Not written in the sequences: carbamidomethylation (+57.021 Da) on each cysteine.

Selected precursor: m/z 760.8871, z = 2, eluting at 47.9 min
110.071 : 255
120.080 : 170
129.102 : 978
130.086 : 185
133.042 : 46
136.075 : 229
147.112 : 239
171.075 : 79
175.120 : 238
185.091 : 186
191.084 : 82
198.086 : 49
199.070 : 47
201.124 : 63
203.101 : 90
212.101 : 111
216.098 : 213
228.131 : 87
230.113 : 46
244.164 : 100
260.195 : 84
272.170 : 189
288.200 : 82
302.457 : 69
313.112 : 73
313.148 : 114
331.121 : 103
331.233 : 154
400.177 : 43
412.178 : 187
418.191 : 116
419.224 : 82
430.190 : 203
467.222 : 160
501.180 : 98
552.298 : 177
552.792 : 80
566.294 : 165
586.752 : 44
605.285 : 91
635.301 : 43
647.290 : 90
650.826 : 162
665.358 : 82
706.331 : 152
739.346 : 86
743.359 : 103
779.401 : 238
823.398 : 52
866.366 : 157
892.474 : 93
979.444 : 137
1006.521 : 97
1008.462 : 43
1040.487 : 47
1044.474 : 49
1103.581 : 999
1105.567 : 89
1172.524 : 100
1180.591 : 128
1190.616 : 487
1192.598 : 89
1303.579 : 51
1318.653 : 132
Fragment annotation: 136.075 imm(Y) | 175.120 y1 | 185.091 b2-H2O | 198.086 QS-H2O internal | 203.101 b2 | 212.101 PN internal | 216.098 QS internal | 228.131 NL internal | 230.113 TQ internal | 313.148 b3-H2O | 400.177 b4-H2O | 418.191 b4 | 467.222 y3 | 552.298 y9 2+ | 566.294 y4 | 650.826 y11-H2O 2+ | 665.358 y5 | 779.401 y6 | 892.474 y7 | 1006.521 y8 | 1103.581 y9 | 1190.616 y10 | 1318.653 y11
Sequences that fit: {"TTQSPNLNVVYER": "almost certain"}
Modifications: none; Molecular formula: C65H105N19O23; Calculated monoisotopic mass: 1519.7631 Da; Precursor mass error: -2.2 ppm; Bond coverage: 10 of 12; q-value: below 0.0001; From protein: Pre-mRNA-splicing factor SYF1 (A0A7M7H612); Protein positions: 50-62; Measured neutral mass: 1519.760 Da; Residues whose order the peaks leave open: Y11-E12

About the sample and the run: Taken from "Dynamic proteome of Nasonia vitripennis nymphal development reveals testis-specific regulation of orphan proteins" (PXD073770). In terms of species, the sample is from Nasonia vitripennis. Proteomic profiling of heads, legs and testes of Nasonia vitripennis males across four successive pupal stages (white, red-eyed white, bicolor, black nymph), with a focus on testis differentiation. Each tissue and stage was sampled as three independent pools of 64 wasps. The protein sample was treated with trypsin for digestion. MS used: Q Exactive HF.